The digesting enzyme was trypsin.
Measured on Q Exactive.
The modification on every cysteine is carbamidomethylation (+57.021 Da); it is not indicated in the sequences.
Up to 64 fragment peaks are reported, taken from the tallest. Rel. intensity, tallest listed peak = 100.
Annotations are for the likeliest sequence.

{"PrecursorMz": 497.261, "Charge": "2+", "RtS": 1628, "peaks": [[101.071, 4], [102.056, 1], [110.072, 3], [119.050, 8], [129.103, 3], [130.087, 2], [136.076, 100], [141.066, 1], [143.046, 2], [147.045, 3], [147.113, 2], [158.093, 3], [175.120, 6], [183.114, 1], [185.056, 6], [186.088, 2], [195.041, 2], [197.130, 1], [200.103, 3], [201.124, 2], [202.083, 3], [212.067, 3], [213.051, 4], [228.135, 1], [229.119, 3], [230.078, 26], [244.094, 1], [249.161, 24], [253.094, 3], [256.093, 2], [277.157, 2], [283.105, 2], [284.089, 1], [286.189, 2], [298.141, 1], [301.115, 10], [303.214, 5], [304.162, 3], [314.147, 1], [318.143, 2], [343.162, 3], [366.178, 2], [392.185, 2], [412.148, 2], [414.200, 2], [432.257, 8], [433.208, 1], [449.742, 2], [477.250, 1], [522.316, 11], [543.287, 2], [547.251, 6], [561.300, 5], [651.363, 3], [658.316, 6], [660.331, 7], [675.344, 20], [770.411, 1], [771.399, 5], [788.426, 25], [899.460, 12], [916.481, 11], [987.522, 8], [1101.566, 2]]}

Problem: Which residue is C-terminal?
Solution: Arginine (R)

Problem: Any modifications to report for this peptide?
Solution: No, there is none to report.

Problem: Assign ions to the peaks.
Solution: y1 +R 175.120; y4 +PLH 522.316; y5 +E 651.363; b2 +DN 230.078; b3 +L 343.162; y1-NH3 158.093; b2-H2O 212.067; b2-NH3 213.051; a2 202.083; immonium E 102.056; immonium H 110.072

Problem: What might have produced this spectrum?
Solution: DNLEPLHR (prob. 0.98)
Further peaks fit a co-eluting peptide: YLDNAQLNEERK (3+, m/z 498.25): y1 147.113; b2 277.157; y2 303.214; b3 392.185; y3 432.257; y4 561.300; y5 675.344; y6 788.426; y8 987.522; y9 1101.566